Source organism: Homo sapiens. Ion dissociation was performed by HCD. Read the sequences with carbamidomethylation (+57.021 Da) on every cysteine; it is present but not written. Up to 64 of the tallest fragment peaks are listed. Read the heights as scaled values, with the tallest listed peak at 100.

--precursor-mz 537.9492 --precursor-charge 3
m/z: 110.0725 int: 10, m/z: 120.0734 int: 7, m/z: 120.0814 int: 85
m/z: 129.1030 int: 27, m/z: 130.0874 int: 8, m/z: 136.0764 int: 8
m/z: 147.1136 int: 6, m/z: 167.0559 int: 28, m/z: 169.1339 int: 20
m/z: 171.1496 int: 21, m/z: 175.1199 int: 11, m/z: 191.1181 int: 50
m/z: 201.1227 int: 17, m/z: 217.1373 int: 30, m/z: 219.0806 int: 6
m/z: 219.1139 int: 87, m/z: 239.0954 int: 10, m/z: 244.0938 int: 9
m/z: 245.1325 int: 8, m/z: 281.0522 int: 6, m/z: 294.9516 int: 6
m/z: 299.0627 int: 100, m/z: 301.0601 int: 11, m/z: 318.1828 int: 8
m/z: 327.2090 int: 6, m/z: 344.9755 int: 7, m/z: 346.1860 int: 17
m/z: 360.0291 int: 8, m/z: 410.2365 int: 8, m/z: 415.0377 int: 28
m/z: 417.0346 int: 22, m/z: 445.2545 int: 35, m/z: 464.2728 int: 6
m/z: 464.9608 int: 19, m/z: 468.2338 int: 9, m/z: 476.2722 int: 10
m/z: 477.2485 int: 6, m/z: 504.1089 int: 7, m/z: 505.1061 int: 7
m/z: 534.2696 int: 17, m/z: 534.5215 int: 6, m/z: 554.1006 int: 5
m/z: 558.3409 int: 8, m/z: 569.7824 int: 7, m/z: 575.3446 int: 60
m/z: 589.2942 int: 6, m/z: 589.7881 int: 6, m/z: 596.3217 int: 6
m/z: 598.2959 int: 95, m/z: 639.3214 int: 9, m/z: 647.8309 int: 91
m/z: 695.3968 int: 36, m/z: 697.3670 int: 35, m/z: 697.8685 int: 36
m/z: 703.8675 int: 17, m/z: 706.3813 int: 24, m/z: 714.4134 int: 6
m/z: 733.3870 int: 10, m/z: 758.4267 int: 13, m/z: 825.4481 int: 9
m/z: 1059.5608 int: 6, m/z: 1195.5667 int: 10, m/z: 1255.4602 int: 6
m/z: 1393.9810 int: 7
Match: FAVVGADQEHLVNGR (confident, 99%)
Formula: C70H110N22O22; Theoretical neutral mass: 1610.8165 Da; Error: +5.7 ppm; Organism: Homo sapiens
Assigned peaks:
175.1199,y1
346.1860,y3
445.2545,y4
558.3409,y5
695.3968,y6
534.2696,y9^2
569.7824,y10^2
598.2959,y11^2
647.8309,y12^2
697.3670,y13^2
219.1139,b2
318.1828,b3
468.2338,y8-17^2
589.2942,y11-18^2
589.7881,y11-17^2
639.3214,y12-17^2
191.1181,a2
244.0938,int(DQ)
110.0725,H immonium
120.0814,F immonium
697.8685,y13^2 M+1